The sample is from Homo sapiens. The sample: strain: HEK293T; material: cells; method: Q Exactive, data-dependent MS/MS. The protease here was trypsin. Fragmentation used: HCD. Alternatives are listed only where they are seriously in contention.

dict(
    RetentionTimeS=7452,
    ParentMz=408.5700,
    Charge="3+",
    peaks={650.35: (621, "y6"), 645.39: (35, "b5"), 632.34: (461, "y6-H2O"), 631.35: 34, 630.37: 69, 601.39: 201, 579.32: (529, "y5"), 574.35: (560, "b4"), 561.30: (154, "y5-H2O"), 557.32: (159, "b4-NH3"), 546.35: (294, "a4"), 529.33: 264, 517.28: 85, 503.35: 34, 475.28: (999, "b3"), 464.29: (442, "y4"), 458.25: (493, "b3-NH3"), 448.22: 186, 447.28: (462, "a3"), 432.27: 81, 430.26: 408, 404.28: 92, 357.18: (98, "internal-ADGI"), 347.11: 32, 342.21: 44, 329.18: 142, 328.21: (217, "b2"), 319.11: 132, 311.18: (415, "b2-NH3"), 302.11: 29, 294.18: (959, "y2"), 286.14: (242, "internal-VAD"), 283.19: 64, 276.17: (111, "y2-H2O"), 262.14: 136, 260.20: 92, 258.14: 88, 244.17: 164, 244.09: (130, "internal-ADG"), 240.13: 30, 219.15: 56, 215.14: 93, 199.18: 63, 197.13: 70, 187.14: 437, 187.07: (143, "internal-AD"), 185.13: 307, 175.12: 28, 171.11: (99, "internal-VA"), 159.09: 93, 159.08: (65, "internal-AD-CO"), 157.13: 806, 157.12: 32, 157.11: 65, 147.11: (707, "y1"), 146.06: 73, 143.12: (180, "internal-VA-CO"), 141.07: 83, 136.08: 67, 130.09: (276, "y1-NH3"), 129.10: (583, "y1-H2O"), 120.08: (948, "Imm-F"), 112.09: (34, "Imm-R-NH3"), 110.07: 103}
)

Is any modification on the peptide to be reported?
Yes, report carbamylation on the N-terminus.

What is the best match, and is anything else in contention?
[Carbamyl]-RKFVADGIFK
P(correct): 99%